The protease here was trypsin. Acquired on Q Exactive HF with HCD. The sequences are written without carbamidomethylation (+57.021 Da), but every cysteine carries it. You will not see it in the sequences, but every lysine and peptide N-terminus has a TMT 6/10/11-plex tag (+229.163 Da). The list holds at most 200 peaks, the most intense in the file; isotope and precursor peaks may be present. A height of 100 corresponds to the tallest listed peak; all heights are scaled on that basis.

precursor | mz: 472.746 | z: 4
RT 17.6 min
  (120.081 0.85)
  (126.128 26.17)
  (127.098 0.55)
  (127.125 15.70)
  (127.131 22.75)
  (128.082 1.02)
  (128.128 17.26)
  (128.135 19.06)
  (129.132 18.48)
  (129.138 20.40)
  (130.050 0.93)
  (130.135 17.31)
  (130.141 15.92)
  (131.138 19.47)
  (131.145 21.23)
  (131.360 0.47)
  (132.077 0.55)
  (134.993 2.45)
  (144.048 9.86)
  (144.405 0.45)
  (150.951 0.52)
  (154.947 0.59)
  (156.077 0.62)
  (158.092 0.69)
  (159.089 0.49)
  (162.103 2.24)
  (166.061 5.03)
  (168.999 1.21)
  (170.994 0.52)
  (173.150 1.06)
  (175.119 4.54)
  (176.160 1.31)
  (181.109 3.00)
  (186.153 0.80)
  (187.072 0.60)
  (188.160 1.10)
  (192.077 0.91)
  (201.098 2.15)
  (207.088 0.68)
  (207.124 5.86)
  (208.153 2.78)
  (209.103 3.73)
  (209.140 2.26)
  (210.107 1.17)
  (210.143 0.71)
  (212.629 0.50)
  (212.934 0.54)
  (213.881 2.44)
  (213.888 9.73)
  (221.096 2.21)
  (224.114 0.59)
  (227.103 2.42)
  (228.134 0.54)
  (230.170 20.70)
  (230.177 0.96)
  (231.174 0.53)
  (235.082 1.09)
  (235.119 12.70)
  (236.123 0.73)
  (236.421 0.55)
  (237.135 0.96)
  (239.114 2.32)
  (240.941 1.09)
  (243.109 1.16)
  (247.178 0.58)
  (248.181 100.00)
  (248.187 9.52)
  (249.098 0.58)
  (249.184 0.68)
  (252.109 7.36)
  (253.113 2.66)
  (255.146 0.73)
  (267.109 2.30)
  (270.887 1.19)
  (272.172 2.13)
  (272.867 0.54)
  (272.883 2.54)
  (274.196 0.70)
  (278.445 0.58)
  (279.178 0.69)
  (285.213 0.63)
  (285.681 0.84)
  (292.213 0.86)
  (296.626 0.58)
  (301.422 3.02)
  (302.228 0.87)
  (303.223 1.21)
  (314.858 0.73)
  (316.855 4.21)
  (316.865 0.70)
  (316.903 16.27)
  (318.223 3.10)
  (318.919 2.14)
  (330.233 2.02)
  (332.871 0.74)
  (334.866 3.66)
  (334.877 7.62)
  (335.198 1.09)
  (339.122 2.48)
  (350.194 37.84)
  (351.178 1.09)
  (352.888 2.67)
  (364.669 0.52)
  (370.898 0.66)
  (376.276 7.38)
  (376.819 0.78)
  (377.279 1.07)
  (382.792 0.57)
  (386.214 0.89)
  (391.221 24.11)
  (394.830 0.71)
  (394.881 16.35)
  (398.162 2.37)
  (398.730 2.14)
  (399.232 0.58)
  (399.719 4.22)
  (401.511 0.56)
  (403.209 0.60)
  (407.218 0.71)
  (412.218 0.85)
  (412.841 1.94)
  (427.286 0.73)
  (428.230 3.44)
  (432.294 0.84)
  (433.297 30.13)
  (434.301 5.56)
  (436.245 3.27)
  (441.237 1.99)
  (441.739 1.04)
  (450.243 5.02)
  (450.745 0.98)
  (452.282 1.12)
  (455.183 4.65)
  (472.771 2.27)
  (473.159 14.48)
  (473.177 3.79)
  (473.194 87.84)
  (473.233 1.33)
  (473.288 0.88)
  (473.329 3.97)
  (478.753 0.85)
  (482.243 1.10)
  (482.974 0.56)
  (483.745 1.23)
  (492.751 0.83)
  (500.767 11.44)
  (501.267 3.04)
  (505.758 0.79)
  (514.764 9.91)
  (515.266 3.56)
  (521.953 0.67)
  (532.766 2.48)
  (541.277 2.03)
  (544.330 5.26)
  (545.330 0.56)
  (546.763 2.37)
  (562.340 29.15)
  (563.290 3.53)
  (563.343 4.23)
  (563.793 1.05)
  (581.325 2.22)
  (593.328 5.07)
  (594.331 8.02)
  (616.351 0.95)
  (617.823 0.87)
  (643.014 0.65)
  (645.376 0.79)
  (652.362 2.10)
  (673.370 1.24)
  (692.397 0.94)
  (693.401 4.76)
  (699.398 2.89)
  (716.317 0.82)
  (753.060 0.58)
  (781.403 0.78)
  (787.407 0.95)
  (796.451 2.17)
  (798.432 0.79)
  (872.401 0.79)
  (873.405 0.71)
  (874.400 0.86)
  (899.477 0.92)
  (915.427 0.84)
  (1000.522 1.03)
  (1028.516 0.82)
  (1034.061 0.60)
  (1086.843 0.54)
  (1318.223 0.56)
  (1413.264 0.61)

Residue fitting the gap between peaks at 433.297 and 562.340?
The gap is 129.043, which matches glutamate (E), residue mass 129.043.

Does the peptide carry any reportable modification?
Yes, it bears oxidation on M1.

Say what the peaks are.
- reporter, 126.128
- reporter, 127.125
- reporter, 127.131
- reporter, 128.128
- reporter, 128.135
- reporter, 129.132
- reporter, 129.138
- reporter, 130.135
- reporter, 130.141
- reporter, 131.138
- reporter, 131.145
- whole tag, 230.170
- whole tag iso1, 231.174
- y1, 376.276
- y1 iso1, 377.279
- y5++, 398.730
- y5++ iso1, 399.232
- y2, 433.297
- y2 iso1, 434.301
- b6++, 482.243
- y3-H2O, 544.330
- y3-H2O iso1, 545.330
- b7++, 546.763
- y3, 562.340
- y3 iso1, 563.343
- y4, 699.398
- y5, 796.451
- b5-CH4SO, 798.432
- b6-CH4SO, 899.477
- b7-CH4SO, 1028.516

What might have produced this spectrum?
M[+15.9949]REAETEPHEGK - firm, 99%

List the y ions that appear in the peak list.
y1, y2, y3, y4 and y5.

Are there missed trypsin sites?
1 missed: after R2.

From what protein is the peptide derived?
Protein BUD31 homolog (Bud31, Q6PGH1), residues 29 to 40.

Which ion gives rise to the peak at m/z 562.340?
The annotation at m/z 562.340 is y3, which stands for the last 3 residues (EGK), charge 1+.